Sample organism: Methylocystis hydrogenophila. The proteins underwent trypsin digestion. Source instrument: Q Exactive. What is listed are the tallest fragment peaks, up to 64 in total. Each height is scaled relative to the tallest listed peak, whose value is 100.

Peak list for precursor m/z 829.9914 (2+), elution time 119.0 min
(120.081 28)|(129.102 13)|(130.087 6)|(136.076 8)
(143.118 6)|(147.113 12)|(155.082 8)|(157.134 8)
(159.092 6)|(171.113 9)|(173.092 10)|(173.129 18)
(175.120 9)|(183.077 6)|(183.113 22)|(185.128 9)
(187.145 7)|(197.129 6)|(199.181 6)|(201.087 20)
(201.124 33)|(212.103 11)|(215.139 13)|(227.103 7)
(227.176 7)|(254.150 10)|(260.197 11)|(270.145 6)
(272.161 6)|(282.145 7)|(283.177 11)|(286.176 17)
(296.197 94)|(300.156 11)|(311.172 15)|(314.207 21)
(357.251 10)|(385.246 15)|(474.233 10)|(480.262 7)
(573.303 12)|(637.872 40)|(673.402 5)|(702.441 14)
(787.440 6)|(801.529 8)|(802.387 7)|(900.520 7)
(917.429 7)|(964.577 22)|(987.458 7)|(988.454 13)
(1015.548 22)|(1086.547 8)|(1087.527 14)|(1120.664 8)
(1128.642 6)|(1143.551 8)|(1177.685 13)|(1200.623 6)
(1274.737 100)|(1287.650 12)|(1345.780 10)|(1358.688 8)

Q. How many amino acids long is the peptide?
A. Its length is 16 residues.

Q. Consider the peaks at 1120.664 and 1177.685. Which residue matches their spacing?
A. Taking the difference yields 57.021, in agreement with glycine (G), residue mass 57.021.

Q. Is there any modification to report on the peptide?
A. No, none to report.

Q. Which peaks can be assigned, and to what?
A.
129.102 y1-H2O
130.087 y1-NH3
136.076 imm Y
147.113 y1
155.082 internal-PG
157.134 internal-LA-CO
173.129 a2
183.113 b2-H2O
185.128 internal-LA
187.145 internal-TL-CO
197.129 internal-TL-H2O
199.181 internal-LL-CO
201.124 b2
212.103 internal-PGG
215.139 internal-TL
227.176 internal-LL
260.197 y2
286.176 internal-TLA
296.197 b3-H2O
311.172 internal-PGGV
314.207 b3
357.251 a4
385.246 b4
474.233 internal-PGGVY
573.303 internal-PGGVYV
637.872 y12++
702.441 y6
964.577 y8
1120.664 y10
1177.685 y11
1274.737 y12
1345.780 y13

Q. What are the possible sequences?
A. VTLAPGGVYVTLLDIK (0.99)

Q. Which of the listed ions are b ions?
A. b2, b3 and b4.

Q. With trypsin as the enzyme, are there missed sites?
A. None present.

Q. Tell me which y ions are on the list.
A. y1, y2, y6, y8, y10, y11, y12 and y13.